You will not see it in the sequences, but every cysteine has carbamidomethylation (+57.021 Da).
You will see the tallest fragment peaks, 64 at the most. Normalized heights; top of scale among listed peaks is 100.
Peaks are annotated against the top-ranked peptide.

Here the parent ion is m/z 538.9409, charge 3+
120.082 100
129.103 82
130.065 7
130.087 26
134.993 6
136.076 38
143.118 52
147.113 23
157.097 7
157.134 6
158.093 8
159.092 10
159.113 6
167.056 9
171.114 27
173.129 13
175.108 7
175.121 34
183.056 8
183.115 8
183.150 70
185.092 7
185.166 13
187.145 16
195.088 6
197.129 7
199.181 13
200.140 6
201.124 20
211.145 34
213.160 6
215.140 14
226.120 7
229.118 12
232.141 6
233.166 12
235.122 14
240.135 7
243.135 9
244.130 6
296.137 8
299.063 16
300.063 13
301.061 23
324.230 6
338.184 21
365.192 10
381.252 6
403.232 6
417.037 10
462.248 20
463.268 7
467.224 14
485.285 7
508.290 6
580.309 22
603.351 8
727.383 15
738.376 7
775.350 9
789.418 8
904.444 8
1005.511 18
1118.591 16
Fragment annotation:
m/z 175.12: y1
m/z 338.18: y2
m/z 467.22: y3
m/z 580.31: y4
m/z 727.38: y5
m/z 775.35: b7
m/z 158.09: y1-NH3
m/z 120.08: imm(F)
m/z 136.08: imm(Y)
Peptide matches:
1. STDKVEDIFLEYR	99%
Precursor mass error: +4.4 ppm | Explained intensity: 25% | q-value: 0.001 | Protein: Elongation factor P (efp, Q1Q3K7) | Organism: Kuenenia stuttgartiensis | Measured neutral mass: 1613.801 Da | Residues the ladder does not order: S1-D7

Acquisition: Species listed for the study: Candidatus Kuenenia stuttgartensis and Candidatus Brocadia sapporoensis. Sample details: material: enrichment culture biomass. Protein digestion was performed with trypsin. These are HCD spectra acquired on Q Exactive.